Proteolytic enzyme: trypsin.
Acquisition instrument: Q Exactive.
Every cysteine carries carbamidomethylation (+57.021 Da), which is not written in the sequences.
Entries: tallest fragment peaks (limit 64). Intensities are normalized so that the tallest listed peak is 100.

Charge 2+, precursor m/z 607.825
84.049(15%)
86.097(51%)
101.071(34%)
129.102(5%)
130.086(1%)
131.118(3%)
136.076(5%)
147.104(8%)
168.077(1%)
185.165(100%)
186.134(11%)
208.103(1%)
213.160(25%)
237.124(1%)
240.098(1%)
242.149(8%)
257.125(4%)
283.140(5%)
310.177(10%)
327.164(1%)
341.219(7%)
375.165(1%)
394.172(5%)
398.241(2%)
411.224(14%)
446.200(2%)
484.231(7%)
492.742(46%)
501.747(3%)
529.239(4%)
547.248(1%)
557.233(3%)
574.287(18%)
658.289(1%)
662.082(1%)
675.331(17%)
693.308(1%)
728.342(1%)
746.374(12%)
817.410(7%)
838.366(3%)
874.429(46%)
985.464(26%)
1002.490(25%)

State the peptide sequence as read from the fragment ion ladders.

The neutral mass of the precursor (m/z 607.825, 2+) is 1213.635 Da.

Reading the y ions from the C-terminus, with water plus a proton (19.018) as the start:
y2 310.177: +291.159 = tentatively K + Y, order unknown
y3 411.224: +101.047 = T
y4 574.287: +163.063 = Y
y5 675.331: +101.044 = T
y6 746.374: +71.043 = A
y7 817.410: +71.036 = A
y8 874.429: +57.019 = G
y9 1002.490: +128.061 = Q
Whole peptide (MH+) minus the last y ion: 212.15 = tentatively L/I + V, order unknown

b series | from N-terminus | start H+ (1.007):
b2 213.160: +212.153 = tentatively L/I + V, order unknown
b3 341.219: +128.059 = Q
b4 398.241: +57.022 = G

From these steps alone: (212.153 Da)QGAATYT(291.159 Da).

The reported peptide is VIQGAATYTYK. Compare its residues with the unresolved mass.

212.153 = VI (calculated 212.152)
291.159 = YK (calculated 291.158)
Its calculated mass is 1213.634 Da, and the precursor gives 1213.635.

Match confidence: 0.99
Fragment ions:
m/z 310.18: y2
m/z 411.22: y3
m/z 574.29: y4
m/z 675.33: y5
m/z 746.37: y6
m/z 817.41: y7
m/z 874.43: y8
m/z 1002.49: y9
m/z 501.75: y9²⁺
m/z 213.16: b2
m/z 341.22: b3
m/z 398.24: b4
m/z 129.10: y1-H2O
m/z 130.09: y1-NH3
m/z 985.46: y9-NH3
m/z 492.74: y9-H2O²⁺
m/z 185.17: a2
m/z 242.15: int. IQ
m/z 257.13: int. QGA
m/z 86.10: immonium L/I
m/z 101.07: immonium Q
m/z 136.08: immonium Y